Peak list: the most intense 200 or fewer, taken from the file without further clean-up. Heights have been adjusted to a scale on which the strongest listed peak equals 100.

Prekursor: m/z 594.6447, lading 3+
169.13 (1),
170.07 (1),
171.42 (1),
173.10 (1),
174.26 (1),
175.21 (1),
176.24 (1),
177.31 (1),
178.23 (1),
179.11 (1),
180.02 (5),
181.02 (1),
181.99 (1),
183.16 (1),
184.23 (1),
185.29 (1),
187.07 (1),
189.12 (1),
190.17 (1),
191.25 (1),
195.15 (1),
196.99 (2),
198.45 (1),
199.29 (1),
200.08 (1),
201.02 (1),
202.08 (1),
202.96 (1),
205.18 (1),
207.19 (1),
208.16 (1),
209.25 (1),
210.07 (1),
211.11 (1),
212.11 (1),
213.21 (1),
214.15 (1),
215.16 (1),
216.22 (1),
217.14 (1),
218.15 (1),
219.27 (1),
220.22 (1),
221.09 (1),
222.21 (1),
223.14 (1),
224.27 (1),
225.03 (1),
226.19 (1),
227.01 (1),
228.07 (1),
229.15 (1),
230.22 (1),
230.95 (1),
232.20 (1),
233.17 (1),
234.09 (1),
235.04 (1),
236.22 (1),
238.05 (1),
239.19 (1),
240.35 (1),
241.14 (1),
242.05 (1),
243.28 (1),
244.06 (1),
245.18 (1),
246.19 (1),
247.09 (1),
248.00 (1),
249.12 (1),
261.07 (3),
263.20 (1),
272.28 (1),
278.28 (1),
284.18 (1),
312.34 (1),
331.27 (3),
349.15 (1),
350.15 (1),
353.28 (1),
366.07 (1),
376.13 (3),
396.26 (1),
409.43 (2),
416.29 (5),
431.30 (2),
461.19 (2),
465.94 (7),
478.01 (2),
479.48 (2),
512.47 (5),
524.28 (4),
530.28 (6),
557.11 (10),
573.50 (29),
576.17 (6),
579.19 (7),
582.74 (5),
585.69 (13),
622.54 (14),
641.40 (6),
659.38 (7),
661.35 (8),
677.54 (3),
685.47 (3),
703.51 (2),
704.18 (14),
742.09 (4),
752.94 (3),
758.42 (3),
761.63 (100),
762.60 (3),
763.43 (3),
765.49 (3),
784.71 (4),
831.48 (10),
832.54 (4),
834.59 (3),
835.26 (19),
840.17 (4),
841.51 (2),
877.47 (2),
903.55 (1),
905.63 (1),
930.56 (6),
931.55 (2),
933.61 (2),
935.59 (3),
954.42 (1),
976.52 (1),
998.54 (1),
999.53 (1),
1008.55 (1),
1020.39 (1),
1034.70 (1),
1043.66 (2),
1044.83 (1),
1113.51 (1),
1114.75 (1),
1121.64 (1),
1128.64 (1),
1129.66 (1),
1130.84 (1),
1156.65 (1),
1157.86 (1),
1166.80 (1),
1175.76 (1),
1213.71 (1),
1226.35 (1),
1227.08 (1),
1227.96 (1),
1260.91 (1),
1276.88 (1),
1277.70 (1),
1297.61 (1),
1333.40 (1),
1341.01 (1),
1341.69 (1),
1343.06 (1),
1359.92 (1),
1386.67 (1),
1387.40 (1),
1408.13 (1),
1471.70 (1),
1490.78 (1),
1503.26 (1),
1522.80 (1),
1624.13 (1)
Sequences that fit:
1. LM(ox)DYSLLVGIHDVER(+6): 99%
Formula: C72[13C]6H126N20O25S; Error: -0.1 ppm; Cleavages seen: 9 of 14; Source protein: Phosphatidylinositol 5-phosphate 4-kinase type-2 alpha (PIP4K2A, P48426); Position in protein: 271-285; Species: Homo sapiens; Residues whose order the peaks leave open: G9-I10, D12-R15
Explained peaks:
761.63,y_13++
835.26,y_14++
622.54,y_11++
704.18,y_12++
831.48,y_7
557.11,y_14+++
661.35,y_5
579.19,y_10++
465.94,y_8++
930.56,y_8
416.29,y_7++
524.28,y_4
832.54,y_7 M+1
261.07,b_2
331.27,y_5++
376.13,b_3
933.61,b_8-H2O
931.55,y_8 M+1

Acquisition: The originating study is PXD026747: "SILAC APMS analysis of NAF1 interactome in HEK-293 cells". Derived from Homo sapiens. Recorded for this sample: strain: Flp-In T-REx 293; material: cells; time: 3 h induction. The digest was prepared with trypsin. The instrument used was LTQ Orbitrap Elite. Fragment m/z values are accurate only to about 0.5.